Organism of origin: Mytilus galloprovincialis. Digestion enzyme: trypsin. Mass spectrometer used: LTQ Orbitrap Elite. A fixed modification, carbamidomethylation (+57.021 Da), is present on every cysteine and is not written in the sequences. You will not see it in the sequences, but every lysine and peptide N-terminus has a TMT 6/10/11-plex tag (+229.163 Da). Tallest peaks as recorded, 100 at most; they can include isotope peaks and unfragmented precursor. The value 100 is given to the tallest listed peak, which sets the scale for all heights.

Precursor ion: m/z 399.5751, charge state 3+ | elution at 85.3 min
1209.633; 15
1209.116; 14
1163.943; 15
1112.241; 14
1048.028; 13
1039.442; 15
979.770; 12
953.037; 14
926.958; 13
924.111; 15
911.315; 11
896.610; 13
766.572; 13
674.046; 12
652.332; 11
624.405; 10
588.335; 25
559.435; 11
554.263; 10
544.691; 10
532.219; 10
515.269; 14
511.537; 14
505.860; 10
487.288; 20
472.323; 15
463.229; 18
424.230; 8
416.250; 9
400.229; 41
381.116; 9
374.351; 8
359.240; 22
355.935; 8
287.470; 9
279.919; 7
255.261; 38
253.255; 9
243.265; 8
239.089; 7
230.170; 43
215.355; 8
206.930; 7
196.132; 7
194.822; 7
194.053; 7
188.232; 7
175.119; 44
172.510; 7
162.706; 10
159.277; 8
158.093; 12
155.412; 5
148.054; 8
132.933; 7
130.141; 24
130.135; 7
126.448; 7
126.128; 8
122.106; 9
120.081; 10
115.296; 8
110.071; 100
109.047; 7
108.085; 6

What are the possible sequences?
#1 WATHILAR [0.99]

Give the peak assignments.
ion	m/z
imm. H	110.071
reporter ion	126.128
reporter ion	130.135
reporter ion	130.141
y1-NH3	158.093
y1	175.119
whole tag	230.170
y3	359.240
b1	416.250
y4	472.323
b2	487.288
b3	588.335

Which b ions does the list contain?
b1, b2 and b3.

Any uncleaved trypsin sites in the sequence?
Zero missed sites.

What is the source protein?
Importin-7 (MGAL_10B021751, A0A8B6CT69), residues 264 to 271.

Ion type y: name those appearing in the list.
y1, y3 and y4.